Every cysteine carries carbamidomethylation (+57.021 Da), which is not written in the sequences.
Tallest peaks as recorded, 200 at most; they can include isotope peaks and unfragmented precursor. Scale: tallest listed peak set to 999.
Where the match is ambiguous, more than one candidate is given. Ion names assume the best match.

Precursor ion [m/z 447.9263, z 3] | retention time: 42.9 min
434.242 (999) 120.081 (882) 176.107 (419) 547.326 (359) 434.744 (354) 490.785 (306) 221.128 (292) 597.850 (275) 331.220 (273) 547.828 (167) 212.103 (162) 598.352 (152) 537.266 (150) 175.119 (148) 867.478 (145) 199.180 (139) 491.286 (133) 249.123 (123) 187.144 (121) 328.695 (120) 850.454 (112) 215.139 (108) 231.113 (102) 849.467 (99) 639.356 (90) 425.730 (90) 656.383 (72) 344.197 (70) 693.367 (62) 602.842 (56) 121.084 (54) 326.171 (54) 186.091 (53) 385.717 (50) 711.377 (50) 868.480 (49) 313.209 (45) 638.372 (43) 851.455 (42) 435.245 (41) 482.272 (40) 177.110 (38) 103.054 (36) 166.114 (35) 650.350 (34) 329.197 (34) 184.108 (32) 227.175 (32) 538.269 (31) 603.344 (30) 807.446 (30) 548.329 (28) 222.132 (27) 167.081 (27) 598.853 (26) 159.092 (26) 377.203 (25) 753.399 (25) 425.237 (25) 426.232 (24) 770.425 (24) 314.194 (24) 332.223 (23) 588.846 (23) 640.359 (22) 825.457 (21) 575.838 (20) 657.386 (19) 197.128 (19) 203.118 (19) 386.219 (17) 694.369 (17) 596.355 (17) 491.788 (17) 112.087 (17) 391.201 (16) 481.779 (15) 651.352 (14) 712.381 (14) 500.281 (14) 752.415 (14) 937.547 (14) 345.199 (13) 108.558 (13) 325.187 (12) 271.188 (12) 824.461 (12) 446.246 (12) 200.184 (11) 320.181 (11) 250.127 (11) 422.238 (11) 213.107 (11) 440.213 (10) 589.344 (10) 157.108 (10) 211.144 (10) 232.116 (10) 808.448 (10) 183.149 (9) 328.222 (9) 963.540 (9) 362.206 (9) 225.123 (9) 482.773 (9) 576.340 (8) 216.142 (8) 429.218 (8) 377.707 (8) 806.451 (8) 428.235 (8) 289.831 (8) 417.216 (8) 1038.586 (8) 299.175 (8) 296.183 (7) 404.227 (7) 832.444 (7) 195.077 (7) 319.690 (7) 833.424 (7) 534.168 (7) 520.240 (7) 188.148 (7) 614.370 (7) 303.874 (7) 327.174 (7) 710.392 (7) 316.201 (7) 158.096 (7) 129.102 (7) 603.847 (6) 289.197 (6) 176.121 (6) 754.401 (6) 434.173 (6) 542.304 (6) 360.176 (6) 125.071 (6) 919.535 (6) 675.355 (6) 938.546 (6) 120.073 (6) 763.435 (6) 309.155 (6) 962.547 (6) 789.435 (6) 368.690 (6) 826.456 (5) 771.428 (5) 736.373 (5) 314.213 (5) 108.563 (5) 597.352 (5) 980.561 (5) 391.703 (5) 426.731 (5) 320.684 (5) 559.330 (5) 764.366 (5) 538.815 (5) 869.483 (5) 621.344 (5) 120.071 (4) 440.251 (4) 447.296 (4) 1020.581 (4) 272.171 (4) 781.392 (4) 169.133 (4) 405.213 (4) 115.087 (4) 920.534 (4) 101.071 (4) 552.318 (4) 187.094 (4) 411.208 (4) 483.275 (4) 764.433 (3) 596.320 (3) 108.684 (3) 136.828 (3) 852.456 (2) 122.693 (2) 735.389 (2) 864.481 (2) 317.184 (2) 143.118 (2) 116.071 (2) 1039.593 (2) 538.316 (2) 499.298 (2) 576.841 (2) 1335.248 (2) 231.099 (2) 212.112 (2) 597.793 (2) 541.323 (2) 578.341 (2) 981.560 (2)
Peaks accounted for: {"175.119": "y1", "331.220": "y2", "166.114": "y2^2+", "446.246": "y3", "559.330": "y4", "656.383": "y5", "328.695": "y5^2+", "770.425": "y6", "385.717": "y6^2+", "867.478": "y7", "434.242": "y7^2+", "980.561": "y8", "490.785": "y8^2+", "547.326": "y9^2+", "597.850": "y10^2+", "249.123": "b2", "362.206": "b3", "157.108": "y1-H2O", "313.209": "y2-H2O", "314.194": "y2-NH3", "428.235": "y3-H2O", "429.218": "y3-NH3", "541.323": "y4-H2O", "542.304": "y4-NH3", "638.372": "y5-H2O", "639.356": "y5-NH3", "319.690": "y5-H2O^2+", "320.181": "y5-NH3^2+", "752.415": "y6-H2O", "753.399": "y6-NH3", "377.203": "y6-NH3^2+", "849.467": "y7-H2O", "850.454": "y7-NH3", "425.237": "y7-H2O^2+", "425.730": "y7-NH3^2+", "962.547": "y8-H2O", "963.540": "y8-NH3", "481.779": "y8-H2O^2+", "482.272": "y8-NH3^2+", "538.316": "y9-H2O^2+", "538.815": "y9-NH3^2+", "588.846": "y10-H2O^2+", "231.113": "b2-H2O", "344.197": "b3-H2O", "221.128": "a2", "183.149": "int(IP-CO)", "184.108": "int(PN-CO)", "187.144": "int(TI-CO)", "197.128": "int(TI-H2O)", "199.180": "int(II-CO)", "211.144": "int(IP)", "212.103": "int(PN)", "215.139": "int(TI)", "227.175": "int(II)", "309.155": "int(PNP)", "325.187": "int(IPN)", "326.171": "int(PLD)", "328.222": "int(TII)", "422.238": "int(IPNP)", "440.213": "int(NPLD)", "537.266": "int(PNPLD)", "693.367": "int(PNPLDR)", "112.087": "imm. R-NH3", "120.081": "imm. F", "121.084": "imm. F M+1", "176.121": "y1 M+1", "188.148": "int(TI-CO) M+1", "200.184": "int(II-CO) M+1", "213.107": "int(PN) M+1", "216.142": "int(TI) M+1", "222.132": "a2 M+1", "232.116": "b2-H2O M+1", "250.127": "b2 M+1", "314.213": "y2-H2O M+1", "320.684": "y5-NH3^2+ M+1", "327.174": "int(PLD) M+1", "329.197": "y5^2+ M+1", "332.223": "y2 M+1", "345.199": "b3-H2O M+1", "377.707": "y6-NH3^2+ M+1", "386.219": "y6^2+ M+1", "426.232": "y7-NH3^2+ M+1", "426.731": "y7-NH3^2+ M+2", "434.744": "y7^2+ M+1", "435.245": "y7^2+ M+2", "482.773": "y8-NH3^2+ M+1", "483.275": "y8-NH3^2+ M+2", "491.286": "y8^2+ M+1", "491.788": "y8^2+ M+2", "538.269": "int(PNPLD) M+1", "547.828": "y9^2+ M+1", "548.329": "y9^2+ M+2", "589.344": "y10-H2O^2+ M+1", "598.352": "y10^2+ M+1", "598.853": "y10^2+ M+2", "640.359": "y5-NH3 M+1", "657.386": "y5 M+1", "694.369": "int(PNPLDR) M+1", "754.401": "y6-NH3 M+1", "771.428": "y6 M+1", "851.455": "y7-NH3 M+1", "852.456": "y7-NH3 M+2", "868.480": "y7 M+1", "869.483": "y7 M+2", "981.560": "y8 M+1"}
ID: FTIIPNPLDRR
Reliability: 0.99
PTMs: none
Theoretical neutral mass: 1340.7565 Da
Precursor error: +0.4 ppm
Share of listed intensity explained: 85%
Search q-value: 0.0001
Protein's organism: Homo sapiens
Stretches of unproven order: none

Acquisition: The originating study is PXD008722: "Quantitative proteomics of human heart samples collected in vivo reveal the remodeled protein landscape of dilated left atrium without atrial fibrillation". The sample is from Homo sapiens. Experimental condition: material: right atrium biopsy; clinical group: mitral valve regurgitation; fraction: 6. The enzyme used for digestion was trypsin. Spectra were recorded on Q Exactive using HCD fragmentation.